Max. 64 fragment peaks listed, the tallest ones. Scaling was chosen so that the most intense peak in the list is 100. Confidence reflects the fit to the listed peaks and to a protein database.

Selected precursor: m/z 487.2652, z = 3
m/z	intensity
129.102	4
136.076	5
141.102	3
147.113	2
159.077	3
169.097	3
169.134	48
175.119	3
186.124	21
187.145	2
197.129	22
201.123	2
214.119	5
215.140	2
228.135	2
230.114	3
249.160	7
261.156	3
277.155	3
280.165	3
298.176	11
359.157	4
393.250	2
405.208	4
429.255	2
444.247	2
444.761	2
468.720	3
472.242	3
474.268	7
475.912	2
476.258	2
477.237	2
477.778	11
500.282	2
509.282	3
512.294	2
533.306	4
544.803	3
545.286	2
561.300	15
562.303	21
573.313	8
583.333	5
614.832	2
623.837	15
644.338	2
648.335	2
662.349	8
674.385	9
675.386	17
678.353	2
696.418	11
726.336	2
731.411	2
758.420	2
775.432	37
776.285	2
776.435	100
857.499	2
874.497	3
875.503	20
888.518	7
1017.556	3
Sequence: NVTGAELIEKGGGSK
How sure: very strong, 99%
PTMs: none
Monoisotopic mass: 1458.7678 Da
Error: +4.1 ppm
Cleavages seen: 10 of 14
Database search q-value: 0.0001
Protein match: TiaS-like TCKD domain-containing protein (MMP1593, Q6LWW1)
Position in protein: 111-125
Organism: Methanococcus maripaludis
Precursor neutral mass: 1458.774 Da
Stretches of unproven order: N1-V2, G11-S14
Assigned peaks: y1-18 = 129.102; y1 = 147.113; a2 = 186.124; b2 = 214.119; TGA internal = 230.114; TGAE internal = 359.157; y5 = 405.208; y9^2 = 444.761; y10-18^2 = 500.282; y10^2 = 509.282; y6 = 533.306; y11^2 = 544.803; y12^2 = 573.313; y13-18^2 = 614.832; y13^2 = 623.837; y7-18 = 644.338; b14-18^2 = 648.335; y7 = 662.349; y8 = 775.432; y9 = 888.518; y10 = 1017.556

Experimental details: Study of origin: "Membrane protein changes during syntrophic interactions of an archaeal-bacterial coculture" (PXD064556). Organisms in this study: Nitratidesulfovibrio vulgaris str. Hildenborough and Methanococcus maripaludis S2. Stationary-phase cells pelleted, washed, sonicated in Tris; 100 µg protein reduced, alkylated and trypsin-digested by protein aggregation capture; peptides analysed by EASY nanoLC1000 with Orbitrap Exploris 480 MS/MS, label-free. The sample: treatment: monoculture; material: whole cells; medium: CCMA medium, anaerobic, 37 °C; time: stationary phase. Cleaved with trypsin. Which instrument and fragmentation? Orbitrap Exploris 480 and HCD.